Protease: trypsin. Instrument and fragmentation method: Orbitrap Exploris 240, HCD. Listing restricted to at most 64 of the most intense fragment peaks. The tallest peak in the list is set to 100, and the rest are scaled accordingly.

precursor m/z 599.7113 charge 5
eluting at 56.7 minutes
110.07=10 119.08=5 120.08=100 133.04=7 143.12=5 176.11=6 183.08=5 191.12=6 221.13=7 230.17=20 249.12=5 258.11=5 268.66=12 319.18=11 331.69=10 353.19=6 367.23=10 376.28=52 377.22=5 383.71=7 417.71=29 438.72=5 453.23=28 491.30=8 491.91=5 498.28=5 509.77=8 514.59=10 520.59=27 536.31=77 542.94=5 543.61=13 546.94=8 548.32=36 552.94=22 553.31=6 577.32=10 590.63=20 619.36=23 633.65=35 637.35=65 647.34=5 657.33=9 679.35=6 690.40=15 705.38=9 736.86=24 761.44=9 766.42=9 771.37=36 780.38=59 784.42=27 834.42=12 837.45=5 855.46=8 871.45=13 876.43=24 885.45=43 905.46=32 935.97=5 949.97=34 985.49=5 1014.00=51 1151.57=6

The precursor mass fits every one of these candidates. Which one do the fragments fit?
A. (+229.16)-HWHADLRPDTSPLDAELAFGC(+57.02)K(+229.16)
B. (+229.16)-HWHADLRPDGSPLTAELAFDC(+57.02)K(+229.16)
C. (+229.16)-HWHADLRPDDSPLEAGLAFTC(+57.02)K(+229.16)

C
Matching b and y ions: 10 for A, 9 for B and 24 for C.

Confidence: 0.99
Interpreted peaks:
110.07: Imm-H
120.08: Imm-F
133.04: Imm-C(cam)
221.13: internal FT-CO
230.17: intact tag
249.12: internal FT
258.11: internal EAG
268.66: y2(2+)
319.18: y3(2+)
367.23: b1
376.28: y1
383.71: y4-H2O(2+)
438.72: b5(2+)
453.23: b9(3+)
520.59: b11(3+)
536.31: y2
552.94: b12(3+)
553.31: b2
590.63: b13(3+)
633.65: b14(3+)
637.35: y3
657.33: b15(3+)
679.35: b9(2+)
736.86: b10(2+)
766.42: y4-H2O
771.37: b11-H2O(2+)
780.38: b11(2+)
784.42: y4
837.45: y5-H2O
855.46: y5
876.43: b5
885.45: b13(2+)
949.97: b14(2+)
985.49: b15(2+)
1014.00: b16(2+)